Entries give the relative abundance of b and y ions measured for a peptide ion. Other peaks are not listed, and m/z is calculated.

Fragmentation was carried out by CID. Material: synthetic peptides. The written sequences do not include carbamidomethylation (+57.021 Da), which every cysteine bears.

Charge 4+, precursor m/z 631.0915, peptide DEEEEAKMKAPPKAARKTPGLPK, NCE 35
(207.639,1) y4 2+
(244.166,4) y2
(245.077,5) b2
(247.494,1) y7 3+
(256.166,1) y5 2+
(299.527,1) y8 3+
(323.206,1) y9 3+
(346.885,1) y10 3+
(357.250,1) y3
(364.162,1) b9 3+
(374.119,1) b3
(414.271,1) y4
(416.172,1) b7 2+
(420.192,1) b11 3+
(421.935,1) y12 3+
(448.787,1) y8 2+
(452.543,1) b12 3+
(454.286,13) y13 3+
(477.965,4) y14 3+
(481.692,1) b8 2+
(484.306,1) y9 2+
(495.241,1) b13 3+
(503.162,1) b4
(511.324,2) y5
(519.825,1) y10 2+
(520.663,1) y15 3+
(545.740,1) b9 2+
(564.343,4) y16 3+
(581.258,5) b10 2+
(583.872,1) y11 2+
(594.633,6) b16 3+
(607.041,4) y17 3+
(612.372,2) y6
(637.332,1) b17 3+
(671.014,1) b18 3+
(673.735,12) y19 3+
(680.925,15) y13 2+
(703.242,1) b6
(703.365,1) b19 3+
(716.443,23) y14 2+
(716.749,23) y20 3+
(722.372,4) b20 3+
(740.466,3) y7
(742.359,1) b13 2+
(760.067,100) b21 3+
(777.877,1) b14 2+
(780.491,4) y15 2+
(792.418,3) b22 3+
(802.777,1) y22 3+
(813.396,1) b15 2+
(831.337,1) b7
(846.011,7) y16 2+
(891.446,1) b16 2+
(896.568,1) y8
(945.577,1) y18 2+
(955.494,1) b17 2+
(962.377,2) b8
(967.605,1) y9
(1038.642,1) y10
(1054.544,1) b19 2+
(1074.620,1) y20 2+
(1090.472,2) b9
(1139.597,1) b21 2+
(1161.509,2) b10
(1166.737,1) y11
(1263.790,1) y12
(1355.615,1) b12

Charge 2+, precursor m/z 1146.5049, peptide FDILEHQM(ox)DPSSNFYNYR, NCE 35
(338.182,3) y2
(376.187,2) b3
(452.225,8) y3
(489.271,2) b4
(573.250,1) b9 2+
(574.262,1) y9 2+
(615.289,15) y4
(618.313,5) b5
(665.293,1) b11 2+
(755.372,37) b6
(762.357,19) y5
(769.322,4) y12 2+
(837.852,47) y13 2+
(839.364,4) b14 2+
(876.400,18) y6
(883.431,74) b7
(902.373,13) y14 2+
(920.896,4) b15 2+
(958.915,23) y15 2+
(963.432,17) y7
(1015.457,100) y16 2+
(1030.466,18) b8
(1050.464,8) y8
(1059.449,2) b17 2+
(1072.971,4) y17 2+
(1145.493,1) b9
(1147.517,22) y9
(1242.546,1) b10
(1262.544,40) y10
(1329.578,5) b11
(1409.579,32) y11
(1416.610,4) b12
(1530.653,8) b13
(1537.638,28) y12
(1674.697,22) y13
(1677.721,9) b14
(1803.739,9) y14
(1840.785,7) b15
(1916.823,2) y15
(1954.828,7) b16

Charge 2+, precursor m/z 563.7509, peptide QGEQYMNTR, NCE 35
(175.119,13) y1
(186.087,2) b2
(261.129,4) y4 2+
(276.167,22) y2
(315.130,13) b3
(342.660,2) y5 2+
(390.210,58) y3
(406.690,9) y6 2+
(443.188,11) b4
(471.211,8) y7 2+
(499.722,27) y8 2+
(521.250,100) y4
(684.313,68) y5
(737.292,6) b6
(812.372,21) y6
(851.335,10) b7
(941.415,4) y7
(952.383,6) b8
(998.436,7) y8

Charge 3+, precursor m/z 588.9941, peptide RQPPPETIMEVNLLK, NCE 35
(187.144,1) y3 2+
(191.614,1) b3 2+
(240.140,2) b4 2+
(244.166,1) y4 2+
(260.197,7) y2
(285.167,6) b2
(288.666,2) b5 2+
(353.188,3) b6 2+
(358.221,1) y6 2+
(373.281,7) y3
(382.220,1) b3
(403.711,7) b7 2+
(423.741,13) y7 2+
(460.253,67) b8 2+
(479.272,3) b4
(480.283,12) y8 2+
(487.324,16) y4
(525.774,55) b9 2+
(530.807,14) y9 2+
(576.325,15) b5
(586.392,1) y5
(595.328,1) y10 2+
(639.829,41) b11 2+
(692.381,1) y12 2+
(696.851,12) b12 2+
(705.368,8) b6
(715.435,38) y6
(740.908,3) y13 2+
(753.393,32) b13 2+
(806.416,13) b7
(809.935,100) b14 2+
(846.475,63) y7
(919.500,9) b8
(959.559,4) y8
(1050.540,1) b9
(1060.607,2) y9
(1189.650,1) y10
(1286.702,1) y11
(1392.694,1) b12